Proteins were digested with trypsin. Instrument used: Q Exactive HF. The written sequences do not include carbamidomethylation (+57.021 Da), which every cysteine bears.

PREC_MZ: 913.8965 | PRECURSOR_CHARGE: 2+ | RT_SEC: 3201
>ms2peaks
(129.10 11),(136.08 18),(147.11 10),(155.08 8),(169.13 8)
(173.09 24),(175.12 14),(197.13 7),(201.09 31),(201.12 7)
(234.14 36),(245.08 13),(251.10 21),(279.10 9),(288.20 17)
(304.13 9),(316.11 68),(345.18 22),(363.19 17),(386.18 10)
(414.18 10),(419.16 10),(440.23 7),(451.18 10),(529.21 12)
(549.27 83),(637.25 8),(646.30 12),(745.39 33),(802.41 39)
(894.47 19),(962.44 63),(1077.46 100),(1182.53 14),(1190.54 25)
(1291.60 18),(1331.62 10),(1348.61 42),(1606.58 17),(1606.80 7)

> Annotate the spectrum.
ion	m/z
y(1)-H2O+	129.10
Imm-Y	136.08
y(1)+	147.11
int(GP)	155.08
int(PV-CO)	169.13
a(2)+	173.09
int(PV)	197.13
b(2)+	201.09
y(2)+	234.14
int(ED)	245.08
int(DY-CO)	251.10
int(DY)	279.10
b(3)+	316.11
y(3)-H2O+	345.18
y(3)+	363.19
int(CGPV)	414.18
int(GPVW)	440.23
y(4)+	549.27
b(6)+	637.25
y(11)++	646.30
y(6)+	745.39
y(7)+	802.41
y(8)+	962.44
y(9)+	1077.46
y(10)+	1190.54
y(11)+	1291.60
y(12)+	1348.61

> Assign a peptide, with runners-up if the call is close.
AEDYGTIDCGPVWESK
Confidence in the match: 0.99

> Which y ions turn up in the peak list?
y1, y2, y3, y4, y6, y7, y8, y9, y10, y11 and y12.